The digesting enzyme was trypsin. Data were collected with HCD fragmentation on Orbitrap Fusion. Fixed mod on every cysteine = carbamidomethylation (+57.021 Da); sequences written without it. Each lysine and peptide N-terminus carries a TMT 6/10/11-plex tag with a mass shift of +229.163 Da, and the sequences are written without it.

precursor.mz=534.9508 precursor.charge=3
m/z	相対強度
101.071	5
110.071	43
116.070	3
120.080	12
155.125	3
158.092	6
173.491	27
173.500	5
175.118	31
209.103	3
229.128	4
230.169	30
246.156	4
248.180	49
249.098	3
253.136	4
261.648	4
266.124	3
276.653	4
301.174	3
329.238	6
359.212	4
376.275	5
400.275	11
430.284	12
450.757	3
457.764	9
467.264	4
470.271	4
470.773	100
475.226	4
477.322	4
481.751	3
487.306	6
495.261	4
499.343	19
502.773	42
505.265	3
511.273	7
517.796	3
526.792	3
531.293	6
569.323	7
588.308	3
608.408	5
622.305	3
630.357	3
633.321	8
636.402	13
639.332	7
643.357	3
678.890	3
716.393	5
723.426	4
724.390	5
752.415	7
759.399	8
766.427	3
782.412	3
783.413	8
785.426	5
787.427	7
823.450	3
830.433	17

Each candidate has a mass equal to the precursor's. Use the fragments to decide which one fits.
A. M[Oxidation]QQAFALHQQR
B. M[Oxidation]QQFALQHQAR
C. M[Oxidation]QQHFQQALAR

Option B, M[Oxidation]QQFALQHQAR. The counts of b and y ions that match are 4 for A, 8 for B and 5 for C.

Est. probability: 99%
Ion assignments:
ion	m/z
y_1	175.118
y_2	246.156
y_4	511.273
y_5	639.332
y_6	752.415
y_7	823.450
b_2	505.265
b_3	633.321
y_1-NH3	158.092
y_2-NH3	229.128
y_5-NH3	622.305
b_3-CH4SO	569.323
b_4-CH4SO	716.393
b_5-CH4SO	787.427
internal QQFA	475.226
immonium Q	101.071
immonium H	110.071
immonium F	120.080
cleaved tag	230.169